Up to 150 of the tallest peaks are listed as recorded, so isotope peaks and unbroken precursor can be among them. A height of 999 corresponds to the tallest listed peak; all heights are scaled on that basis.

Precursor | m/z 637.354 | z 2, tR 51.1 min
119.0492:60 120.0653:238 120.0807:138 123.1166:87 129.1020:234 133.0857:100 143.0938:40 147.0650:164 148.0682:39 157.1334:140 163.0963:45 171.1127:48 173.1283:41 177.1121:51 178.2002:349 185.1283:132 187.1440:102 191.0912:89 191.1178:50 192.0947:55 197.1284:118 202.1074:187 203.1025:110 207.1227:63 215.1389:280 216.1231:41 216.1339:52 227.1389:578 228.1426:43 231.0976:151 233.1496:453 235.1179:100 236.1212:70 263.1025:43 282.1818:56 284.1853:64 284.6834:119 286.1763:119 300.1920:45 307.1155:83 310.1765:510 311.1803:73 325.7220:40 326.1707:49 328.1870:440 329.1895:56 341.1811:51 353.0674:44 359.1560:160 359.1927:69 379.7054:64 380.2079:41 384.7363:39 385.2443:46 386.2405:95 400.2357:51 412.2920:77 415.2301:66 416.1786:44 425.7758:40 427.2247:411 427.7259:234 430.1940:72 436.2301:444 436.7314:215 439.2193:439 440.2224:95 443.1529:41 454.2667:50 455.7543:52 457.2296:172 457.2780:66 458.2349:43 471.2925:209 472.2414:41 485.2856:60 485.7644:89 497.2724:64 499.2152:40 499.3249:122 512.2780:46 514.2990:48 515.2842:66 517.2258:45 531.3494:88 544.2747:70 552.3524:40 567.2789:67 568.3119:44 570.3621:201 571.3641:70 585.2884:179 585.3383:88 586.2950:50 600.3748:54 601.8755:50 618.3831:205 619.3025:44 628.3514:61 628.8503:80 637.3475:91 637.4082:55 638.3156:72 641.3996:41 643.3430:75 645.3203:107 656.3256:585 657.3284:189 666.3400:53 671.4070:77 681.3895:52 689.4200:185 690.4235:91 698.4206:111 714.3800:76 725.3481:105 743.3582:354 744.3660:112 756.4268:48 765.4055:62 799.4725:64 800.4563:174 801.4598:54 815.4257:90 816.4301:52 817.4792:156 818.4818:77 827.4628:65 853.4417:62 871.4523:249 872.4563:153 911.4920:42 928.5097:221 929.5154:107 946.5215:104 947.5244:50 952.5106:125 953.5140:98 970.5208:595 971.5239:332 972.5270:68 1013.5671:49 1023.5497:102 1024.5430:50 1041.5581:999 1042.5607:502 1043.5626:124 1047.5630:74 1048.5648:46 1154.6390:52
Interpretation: [+42.0106]-ALTEQASKVALT
Assignment confidence: 0.99
Mods: acetylation on the N-terminus
Elemental formula: C55H96N14O20
Calculated monoisotopic mass: 1272.6925 Da
Intensity explained: 71%
Observed mass: 1272.693 Da
Explained peaks: 120.0653 (y1) | 157.1334 (int(AL-CO)) | 171.1127 (int(VA)) | 185.1283 (int(AL)) | 203.1025 (int(TE-CO)) | 215.1389 (y2-H2O) | 216.1339 (int(SK)) | 227.1389 (b2) | 228.1426 (b2 M+1) | 231.0976 (int(TE)) | 233.1496 (y2) | 286.1763 (y3-H2O) | 300.1920 (a3) | 310.1765 (b3-H2O) | 311.1803 (b3-H2O M+1) | 328.1870 (b3) | 329.1895 (b3 M+1) | 359.1560 (int(TEQ)) | 385.2443 (y4-H2O) | 386.2405 (int(ASKV)) | 400.2357 (y8-H2O^2+) | 412.2920 (int(KVAL)) | 415.2301 (int(QASK)) | 416.1786 (int(EQAS)) | 427.2247 (b8-H2O^2+) | 427.7259 (b8-H2O^2+ M+1) | 430.1940 (int(TEQA)) | 436.2301 (b8^2+) | 436.7314 (b8^2+ M+1) | 439.2193 (b4-H2O) | 440.2224 (b4-H2O M+1) | 457.2296 (b4) | 458.2349 (b4 M+1) | 472.2414 (int(LTEQ)) | 485.7644 (b9^2+) | 512.2780 (b10-H2O^2+) | 515.2842 (y10-H2O^2+) | 531.3494 (y5) | 567.2789 (b5-H2O) | 585.2884 (b5) | 586.2950 (b5 M+1) | 600.3748 (y6-H2O) | 618.3831 (y6) | 628.3514 (precursor-H2O^2+) | 628.8503 (precursor-H2O^2+ M+1) | 656.3256 (b6) | 657.3284 (b6 M+1) | 671.4070 (y7-H2O) | 689.4200 (y7) | 690.4235 (y7 M+1) | 725.3481 (b7-H2O) | 743.3582 (b7) | 744.3660 (b7 M+1) | 799.4725 (y8-H2O) | 800.4563 (y8-NH3) | 801.4598 (y8-NH3 M+1) | 817.4792 (y8) | 818.4818 (y8 M+1) | 853.4417 (b8-H2O) | 871.4523 (b8) | 872.4563 (b8 M+1) | 928.5097 (y9-H2O) | 929.5154 (y9-H2O M+1) | 946.5215 (y9) | 947.5244 (y9 M+1) | 952.5106 (b9-H2O) | 953.5140 (b9-H2O M+1) | 970.5208 (b9) | 971.5239 (b9 M+1) | 972.5270 (b9 M+2) | 1013.5671 (a10) | 1023.5497 (b10-H2O) | 1041.5581 (b10) | 1042.5607 (b10 M+1) | 1043.5626 (b10 M+2) | 1047.5630 (y10) | 1048.5648 (y10 M+1) | 1154.6390 (b11)

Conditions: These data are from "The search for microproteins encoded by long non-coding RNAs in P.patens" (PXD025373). The material is from Physcomitrium patens. Measurement was carried out with no protease digestion. Instrument and fragmentation method: Q Exactive HF, HCD.